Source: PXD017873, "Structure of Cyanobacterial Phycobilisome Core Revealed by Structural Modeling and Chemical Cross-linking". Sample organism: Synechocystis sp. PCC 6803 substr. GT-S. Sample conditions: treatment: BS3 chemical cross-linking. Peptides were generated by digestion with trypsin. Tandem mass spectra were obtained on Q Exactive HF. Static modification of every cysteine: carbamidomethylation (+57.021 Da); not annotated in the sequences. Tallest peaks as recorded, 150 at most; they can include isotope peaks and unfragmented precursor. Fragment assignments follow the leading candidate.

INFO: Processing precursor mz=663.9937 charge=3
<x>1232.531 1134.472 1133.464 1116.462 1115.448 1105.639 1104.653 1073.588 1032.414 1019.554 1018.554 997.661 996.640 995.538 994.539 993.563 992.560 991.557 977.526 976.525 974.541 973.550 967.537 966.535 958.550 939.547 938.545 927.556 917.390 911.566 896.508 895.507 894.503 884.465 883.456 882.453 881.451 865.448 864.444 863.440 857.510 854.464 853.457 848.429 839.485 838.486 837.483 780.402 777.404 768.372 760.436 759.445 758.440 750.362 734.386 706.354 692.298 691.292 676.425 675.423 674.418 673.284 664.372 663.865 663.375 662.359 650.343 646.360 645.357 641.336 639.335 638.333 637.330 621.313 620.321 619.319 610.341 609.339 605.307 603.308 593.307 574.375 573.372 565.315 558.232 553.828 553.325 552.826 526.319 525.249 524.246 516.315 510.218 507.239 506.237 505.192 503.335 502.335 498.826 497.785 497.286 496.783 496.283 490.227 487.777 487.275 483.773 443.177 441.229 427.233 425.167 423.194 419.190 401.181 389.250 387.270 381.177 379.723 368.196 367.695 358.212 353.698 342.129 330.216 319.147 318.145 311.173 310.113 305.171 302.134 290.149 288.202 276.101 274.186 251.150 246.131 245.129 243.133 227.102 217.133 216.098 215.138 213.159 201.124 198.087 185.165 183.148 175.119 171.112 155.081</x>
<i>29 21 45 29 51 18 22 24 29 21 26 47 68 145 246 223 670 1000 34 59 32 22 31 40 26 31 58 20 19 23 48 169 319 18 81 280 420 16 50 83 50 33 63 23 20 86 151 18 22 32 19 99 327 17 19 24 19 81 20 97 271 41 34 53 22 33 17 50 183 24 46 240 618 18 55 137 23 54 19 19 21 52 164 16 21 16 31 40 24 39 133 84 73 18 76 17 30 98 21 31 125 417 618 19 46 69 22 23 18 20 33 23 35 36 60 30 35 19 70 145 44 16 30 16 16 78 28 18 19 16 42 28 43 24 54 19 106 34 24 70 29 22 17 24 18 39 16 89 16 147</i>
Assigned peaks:
  175.119 y1
  274.186 y2
  387.270 y3
  516.315 y4
  645.357 y5
  758.440 y6
  379.723 y6++
  857.510 y7
  958.550 y8
  1073.588 y9
  650.343 y11++
  227.102 b2
  691.292 b6
  917.390 b8
  1032.414 b9
  1133.464 b10
  1232.531 b11
  593.307 y10-NH3++
  641.336 y11-H2O++
  381.177 b4-H2O
  510.218 b5-H2O
  673.284 b6-H2O
  1115.448 b10-H2O
  646.360 y5 isotope
  692.298 b6 isotope
  759.445 y6 isotope
  1134.472 b10 isotope
Interpretation: EPTAEYPEDTVIEELVR
Certainty: confident, 99%
Modified residues: none
Theoretical neutral mass: 1988.9579 Da
Mass error: +0.7 ppm
Matched intensity: 13%
Backbone bonds with an ion: 11 of 16
Protein's organism: Synechocystis sp.
Neutral mass: 1988.959 Da
Residues the ladder does not order: E1-P2, T3-Y6, P7-E8